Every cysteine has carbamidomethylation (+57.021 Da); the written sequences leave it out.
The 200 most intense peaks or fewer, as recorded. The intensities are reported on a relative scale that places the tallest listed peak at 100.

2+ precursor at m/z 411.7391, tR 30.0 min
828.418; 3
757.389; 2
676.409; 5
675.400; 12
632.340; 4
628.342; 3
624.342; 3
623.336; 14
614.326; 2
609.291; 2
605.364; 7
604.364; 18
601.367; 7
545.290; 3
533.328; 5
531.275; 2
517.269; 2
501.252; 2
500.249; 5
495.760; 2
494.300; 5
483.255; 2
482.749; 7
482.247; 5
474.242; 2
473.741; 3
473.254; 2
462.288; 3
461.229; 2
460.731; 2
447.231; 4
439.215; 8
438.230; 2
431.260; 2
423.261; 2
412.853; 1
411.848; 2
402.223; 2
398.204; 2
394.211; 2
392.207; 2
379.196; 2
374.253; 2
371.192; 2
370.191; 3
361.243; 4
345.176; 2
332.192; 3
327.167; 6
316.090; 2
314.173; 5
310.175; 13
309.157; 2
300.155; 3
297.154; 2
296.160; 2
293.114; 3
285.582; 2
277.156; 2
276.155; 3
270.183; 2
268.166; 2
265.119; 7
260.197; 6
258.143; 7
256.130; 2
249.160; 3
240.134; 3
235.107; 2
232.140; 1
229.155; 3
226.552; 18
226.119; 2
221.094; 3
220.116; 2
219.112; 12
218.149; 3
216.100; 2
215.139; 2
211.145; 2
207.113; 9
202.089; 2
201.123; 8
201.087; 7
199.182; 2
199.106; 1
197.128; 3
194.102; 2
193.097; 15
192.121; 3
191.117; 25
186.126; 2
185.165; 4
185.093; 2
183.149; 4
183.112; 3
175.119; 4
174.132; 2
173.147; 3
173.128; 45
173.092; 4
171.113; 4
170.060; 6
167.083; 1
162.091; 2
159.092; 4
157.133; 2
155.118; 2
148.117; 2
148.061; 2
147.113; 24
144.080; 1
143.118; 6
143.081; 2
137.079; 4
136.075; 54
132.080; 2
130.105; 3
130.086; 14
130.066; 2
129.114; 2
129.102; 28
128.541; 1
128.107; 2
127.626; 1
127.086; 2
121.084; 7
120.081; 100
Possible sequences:
* FAAATTLK [99%]
PTMs: none
Chemical formula: C38H63N9O11
Calculated mass: 821.4647 Da
Share of listed intensity explained: 38%
Bond coverage: 7 of 7
Source protein: Alpha/beta hydrolase (CBS1_03610, A0ABX5QR06)
Protein positions: 234-241
Species: Fervidobacterium changbaicum
Measured neutral mass: 821.464 Da
Order taken from the database: none
Assigned peaks: immonium F (120.081); y1-H2O (129.102); a2 (191.117); y1 (147.113); y6 (604.364); y1-NH3 (130.086); y7 (675.400); b2 (219.112); y6 isotope (605.364); immonium F isotope (121.084); y2 (260.197); y5 (533.328); y7 isotope (676.409); y3 (361.243); y4 (462.288); a2 isotope (192.121); internal-AATT (345.176); y1 isotope (148.117); b2 isotope (220.116)

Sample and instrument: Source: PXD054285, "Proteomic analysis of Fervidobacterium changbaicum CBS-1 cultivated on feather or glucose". Organism(s): Fervidobacterium changbaicum. Experimental condition: strain: CBS-1; genome: CP026721. The digest was prepared with trypsin. Source instrument: Orbitrap Exploris 480.